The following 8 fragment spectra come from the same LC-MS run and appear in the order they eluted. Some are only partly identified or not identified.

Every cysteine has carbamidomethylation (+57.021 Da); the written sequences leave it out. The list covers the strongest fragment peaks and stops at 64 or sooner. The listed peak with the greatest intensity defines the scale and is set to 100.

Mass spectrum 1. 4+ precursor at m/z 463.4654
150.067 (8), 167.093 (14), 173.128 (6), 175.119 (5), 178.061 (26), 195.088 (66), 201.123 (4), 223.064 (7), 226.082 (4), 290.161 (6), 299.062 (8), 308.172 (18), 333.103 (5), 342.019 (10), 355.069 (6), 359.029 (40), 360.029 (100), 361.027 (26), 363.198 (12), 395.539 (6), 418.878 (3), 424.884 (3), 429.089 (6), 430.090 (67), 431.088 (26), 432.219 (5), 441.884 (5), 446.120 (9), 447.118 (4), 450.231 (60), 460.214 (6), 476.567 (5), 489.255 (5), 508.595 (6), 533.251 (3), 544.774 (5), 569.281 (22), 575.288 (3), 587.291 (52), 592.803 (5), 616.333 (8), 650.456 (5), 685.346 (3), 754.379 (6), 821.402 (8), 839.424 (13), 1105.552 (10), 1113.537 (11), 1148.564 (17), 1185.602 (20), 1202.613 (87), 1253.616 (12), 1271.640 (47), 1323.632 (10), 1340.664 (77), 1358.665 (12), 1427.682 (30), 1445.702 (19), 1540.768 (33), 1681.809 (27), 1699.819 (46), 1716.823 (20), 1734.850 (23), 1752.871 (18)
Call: GHLSSS[Phospho]PQRPHHSSTR
Est. probability: 0.80
Other candidates: GHLSS[Phospho]SPQRPHHSSTR, 0.10; GHLS[Phospho]SSPQRPHHSSTR, 0.10
Positional isomers that this scan does not fully resolve.
Protein match: Myelin basic protein (mbpa, A0A6P6RKG4)
Marked peaks under the best match:
mz,ion
167.093,a2
175.119,y1
195.088,b2
290.161,b3-H2O
308.172,b3
363.198,y3
432.219,y4-H2O
450.231,y4
489.255,y8++
544.774,y9-NH3++
569.281,y5-H2O
587.291,y5
592.803,y10-H2O++
616.333,PQRPH internal
821.402,y7
1105.552,y9
1202.613,y10
1271.640,y11-H3PO4
1358.665,y12-H3PO4
1445.702,y13-H3PO4

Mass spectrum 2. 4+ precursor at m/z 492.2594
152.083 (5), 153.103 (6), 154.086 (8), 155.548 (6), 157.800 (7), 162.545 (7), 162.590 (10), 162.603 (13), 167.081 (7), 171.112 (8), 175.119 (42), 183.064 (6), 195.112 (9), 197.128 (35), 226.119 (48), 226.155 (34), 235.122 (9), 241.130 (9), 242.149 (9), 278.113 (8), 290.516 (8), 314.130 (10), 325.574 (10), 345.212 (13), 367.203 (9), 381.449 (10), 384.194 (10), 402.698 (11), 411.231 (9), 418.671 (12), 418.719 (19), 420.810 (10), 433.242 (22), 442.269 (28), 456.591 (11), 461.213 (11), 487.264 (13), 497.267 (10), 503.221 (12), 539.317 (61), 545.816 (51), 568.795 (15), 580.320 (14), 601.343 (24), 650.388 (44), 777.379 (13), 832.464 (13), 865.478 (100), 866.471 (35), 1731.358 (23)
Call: NS[Phospho]KPQIQPKPQTPPPTK
Est. probability: 0.90
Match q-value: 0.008
Protein match: Synapsin-1 (LOC113054931, A0A6P6KYS6)
Marked peaks:
mz,ion
345.212,y3
433.242,y8++
442.269,y4
539.317,y5
545.816,y10++
865.478,y8

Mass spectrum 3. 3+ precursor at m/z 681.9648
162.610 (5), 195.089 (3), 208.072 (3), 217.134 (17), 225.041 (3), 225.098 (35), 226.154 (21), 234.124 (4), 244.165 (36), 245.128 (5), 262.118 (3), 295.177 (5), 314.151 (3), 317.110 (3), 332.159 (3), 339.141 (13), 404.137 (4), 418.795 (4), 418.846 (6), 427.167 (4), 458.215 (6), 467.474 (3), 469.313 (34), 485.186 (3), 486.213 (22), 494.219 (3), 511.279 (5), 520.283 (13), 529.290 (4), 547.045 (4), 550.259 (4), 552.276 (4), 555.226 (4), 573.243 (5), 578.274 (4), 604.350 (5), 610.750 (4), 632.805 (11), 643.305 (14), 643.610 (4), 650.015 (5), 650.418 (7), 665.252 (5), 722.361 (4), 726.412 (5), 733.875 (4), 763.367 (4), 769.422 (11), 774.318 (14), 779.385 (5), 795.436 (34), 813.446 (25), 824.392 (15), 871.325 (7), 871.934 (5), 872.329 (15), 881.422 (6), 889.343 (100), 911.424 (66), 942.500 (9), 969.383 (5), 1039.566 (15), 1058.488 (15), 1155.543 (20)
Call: SHNFSSNDPFSSTS[Phospho]PKPK
Est. probability: 0.85
Other candidates: SHNFSSNDPFSST[Phospho]SPKPK, 0.05
Positional isomers that this scan does not fully resolve.
Protein match: Epidermal growth factor receptor substrate 15-like 1 isoform X1 (LOC113064836, A0A6P6M5S7)
Marked peaks under the best match:
mz,ion
217.134,PF-CO internal
225.098,b2
226.154,y2-H2O
234.124,NF-CO internal
244.165,y2
245.128,PF internal
262.118,NF internal
314.151,PFS-H2O internal
317.110,SND internal
332.159,PFS internal
339.141,b3
458.215,a4
469.313,y4
485.186,b9-NH3++
486.213,b4
529.290,y10-H3PO4++
555.226,b5-H2O
573.243,b5
578.274,y10++
610.750,b11++
726.412,y7-H3PO4
774.318,b7
813.446,y8-H3PO4
824.392,y7
871.325,b8-H2O
889.343,b8
911.424,y8
1058.488,y9
1155.543,y10

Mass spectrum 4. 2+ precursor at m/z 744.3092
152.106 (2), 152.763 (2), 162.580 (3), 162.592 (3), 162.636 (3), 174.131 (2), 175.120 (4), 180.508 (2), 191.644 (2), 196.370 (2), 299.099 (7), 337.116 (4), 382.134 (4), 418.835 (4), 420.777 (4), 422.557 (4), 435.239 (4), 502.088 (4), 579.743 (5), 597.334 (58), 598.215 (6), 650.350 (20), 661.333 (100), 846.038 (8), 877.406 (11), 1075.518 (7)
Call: LTS[Phospho]DNTDPEIM[Oxidation]R
Est. probability: 0.55
Other candidates: LT[Phospho]SDNTDPEIM[Oxidation]R, 0.35
Positional isomers that this scan does not fully resolve.
Protein match: Microtubule-associated protein (LOC113108378, A0A6P6Q501)
Marked peaks under the best match:
mz,ion
175.120,y1
382.134,b3
435.239,y3
597.334,y5-CH4SO
661.333,y5
877.406,y7

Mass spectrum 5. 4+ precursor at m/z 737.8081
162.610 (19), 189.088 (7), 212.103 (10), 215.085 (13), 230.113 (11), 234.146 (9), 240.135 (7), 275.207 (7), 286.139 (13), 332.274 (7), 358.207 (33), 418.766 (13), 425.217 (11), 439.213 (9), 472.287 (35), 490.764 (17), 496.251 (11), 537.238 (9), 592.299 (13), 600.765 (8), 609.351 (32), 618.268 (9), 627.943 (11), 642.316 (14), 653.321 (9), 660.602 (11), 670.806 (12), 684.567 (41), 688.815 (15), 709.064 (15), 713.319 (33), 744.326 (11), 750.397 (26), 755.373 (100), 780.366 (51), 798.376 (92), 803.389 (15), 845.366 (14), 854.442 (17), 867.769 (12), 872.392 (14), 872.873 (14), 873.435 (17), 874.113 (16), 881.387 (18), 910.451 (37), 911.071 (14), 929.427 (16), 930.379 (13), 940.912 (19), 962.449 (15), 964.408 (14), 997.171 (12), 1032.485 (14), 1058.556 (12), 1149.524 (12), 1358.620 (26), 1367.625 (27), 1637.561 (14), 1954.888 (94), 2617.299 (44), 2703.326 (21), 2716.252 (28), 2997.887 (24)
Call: STLS[Phospho]RDSS[Phospho]PPASHTEEDHVYSFPNK
Est. probability: 0.45
Other candidates: S[Phospho]TLSRDSS[Phospho]PPASHTEEDHVYSFPNK, 0.15; STLS[Phospho]RDS[Phospho]SPPASHTEEDHVYSFPNK, 0.10
Positional isomers that this scan does not fully resolve.
Marked peaks under the best match:
mz,ion
189.088,b2
358.207,y3
496.251,y8++
592.299,y5
642.316,b6-H3PO4
713.319,prec-H3PO4++++
755.373,y6
845.366,y14++
854.442,y7
872.392,y15-NH3++
872.873,b16-H3PO4++
929.427,y16++
930.379,b17-H3PO4++
1954.888,y17

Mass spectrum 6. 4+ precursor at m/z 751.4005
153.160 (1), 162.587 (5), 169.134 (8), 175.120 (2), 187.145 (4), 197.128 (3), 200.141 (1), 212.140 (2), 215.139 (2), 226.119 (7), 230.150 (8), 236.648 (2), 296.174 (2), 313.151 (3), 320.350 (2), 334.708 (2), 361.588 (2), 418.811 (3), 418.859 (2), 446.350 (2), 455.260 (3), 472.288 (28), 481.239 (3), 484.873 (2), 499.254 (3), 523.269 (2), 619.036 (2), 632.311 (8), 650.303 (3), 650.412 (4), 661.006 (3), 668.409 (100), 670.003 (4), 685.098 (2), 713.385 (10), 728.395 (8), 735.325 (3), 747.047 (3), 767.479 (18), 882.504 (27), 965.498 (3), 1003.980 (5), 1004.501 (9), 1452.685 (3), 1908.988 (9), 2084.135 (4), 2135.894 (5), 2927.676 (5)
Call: TKPQSSVPAS[Phospho]PQKGHAVNLLDVPVPVTR
Est. probability: 0.90
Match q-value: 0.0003
Protein match: Dynamin-1-like protein (dnm1l, A0A6P6JER9)
Marked peaks:
mz,ion
169.134,VP-CO internal
175.120,y1
197.128,VP internal
212.140,b2-H2O
226.119,PQ internal
230.150,b2
236.648,y4++
313.151,PQS internal
334.708,y6++
455.260,b4
472.288,y4
499.254,PQSSV internal
632.311,b18+++
668.409,y6
670.003,b19+++
728.395,b7
767.479,y7
882.504,y8
965.498,b10-H3PO4
1004.501,b19++

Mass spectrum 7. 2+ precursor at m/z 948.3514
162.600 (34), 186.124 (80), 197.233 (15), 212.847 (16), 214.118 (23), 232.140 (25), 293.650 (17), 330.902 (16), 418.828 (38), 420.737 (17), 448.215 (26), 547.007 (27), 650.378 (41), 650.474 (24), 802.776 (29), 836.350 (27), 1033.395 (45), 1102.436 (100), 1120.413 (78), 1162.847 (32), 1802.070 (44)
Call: NVYDWSS[Phospho]EEEETDGR
Est. probability: 0.75
Other candidates: NVYDWS[Phospho]SEEEETDGR, 0.10; NVYDWSSEEEET[Phospho]DGR, 0.05
Positional isomers that this scan does not fully resolve.
Marked peaks under the best match:
mz,ion
186.124,a2
214.118,b2
232.140,y2
448.215,y4
1033.395,y9-H3PO4

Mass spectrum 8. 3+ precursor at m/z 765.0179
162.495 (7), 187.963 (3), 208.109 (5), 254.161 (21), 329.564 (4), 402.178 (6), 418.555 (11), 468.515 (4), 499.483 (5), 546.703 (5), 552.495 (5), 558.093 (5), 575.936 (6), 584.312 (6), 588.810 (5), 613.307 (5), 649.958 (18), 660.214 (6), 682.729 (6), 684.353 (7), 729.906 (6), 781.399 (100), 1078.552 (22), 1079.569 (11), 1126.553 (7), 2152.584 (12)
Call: RPS[Phospho]VSLGSSS[Phospho]PPSLPAFAGYR
Est. probability: 0.20
Other candidates: RPSVS[Phospho]LGSSS[Phospho]PPSLPAFAGYR, 0.15; RPSVSLGSS[Phospho]S[Phospho]PPSLPAFAGYR, 0.15; RPSVSLGS[Phospho]SS[Phospho]PPSLPAFAGYR, 0.10
Positional isomers that this scan does not fully resolve.
Marked peaks under the best match:
mz,ion
254.161,b2
613.307,y5
684.353,y6
781.399,y7
1078.552,y10

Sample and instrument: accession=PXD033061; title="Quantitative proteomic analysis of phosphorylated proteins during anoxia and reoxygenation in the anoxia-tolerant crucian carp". Taxon: Carassius carassius. Sample details: material: brain; extract: phosphopeptides (TiO2 enrichment). Proteolysis was carried out with trypsin. MS/MS acquired on Q Exactive.